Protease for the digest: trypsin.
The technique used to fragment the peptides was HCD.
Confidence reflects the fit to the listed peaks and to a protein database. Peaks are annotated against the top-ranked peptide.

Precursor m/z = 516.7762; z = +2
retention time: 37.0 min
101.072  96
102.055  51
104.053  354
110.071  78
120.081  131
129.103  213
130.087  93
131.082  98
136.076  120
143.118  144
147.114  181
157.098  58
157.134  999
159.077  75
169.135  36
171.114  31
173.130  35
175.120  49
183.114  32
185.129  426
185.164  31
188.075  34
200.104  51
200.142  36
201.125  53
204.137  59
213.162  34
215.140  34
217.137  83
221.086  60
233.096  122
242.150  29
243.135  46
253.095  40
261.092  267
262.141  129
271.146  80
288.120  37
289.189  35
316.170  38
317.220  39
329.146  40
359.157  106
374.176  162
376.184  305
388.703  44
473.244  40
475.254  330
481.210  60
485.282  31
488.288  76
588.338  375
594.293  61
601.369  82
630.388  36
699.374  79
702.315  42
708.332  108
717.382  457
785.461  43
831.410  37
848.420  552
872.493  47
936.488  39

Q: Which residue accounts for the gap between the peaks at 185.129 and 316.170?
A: The step is 131.041; methionine (M) has residue mass 131.040 and matches it.

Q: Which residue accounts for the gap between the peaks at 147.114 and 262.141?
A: Here the gap is 115.027, a match for aspartate (D) with its residue mass of 115.027.

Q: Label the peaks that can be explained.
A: 147.114 -> y1 +K | 262.141 -> y2 +D | 376.184 -> y3 +N | 475.254 -> y4 +V | 588.338 -> y5 +I | 717.382 -> y6 +E | 848.420 -> y7 +M | 185.129 -> b2 +AL | 316.170 -> b3 +M | 129.103 -> y1-H2O | 130.087 -> y1-NH3 | 359.157 -> y3-NH3 | 699.374 -> y6-H2O | 157.134 -> a2 | 185.164 -> internal-IV-CO | 213.162 -> internal-IV | 215.140 -> internal-EI-CO | 233.096 -> internal-ME-CO | 243.135 -> internal-EI | 261.092 -> internal-ME | 329.146 -> internal-VND | 374.176 -> internal-LME | 473.244 -> internal-MEIV | 102.055 -> imm. E | 104.053 -> imm. M

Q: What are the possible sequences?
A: ALMEIVNDK (0.99)
Probable co-eluting peptide: IDHDLNLQLAQAAK, charge 3, m/z 517.28; its peaks: 289.189 -> y3 | 481.210 -> b4 | 488.288 -> y5 | 594.293 -> b5 | 601.369 -> y6 | 708.332 -> b6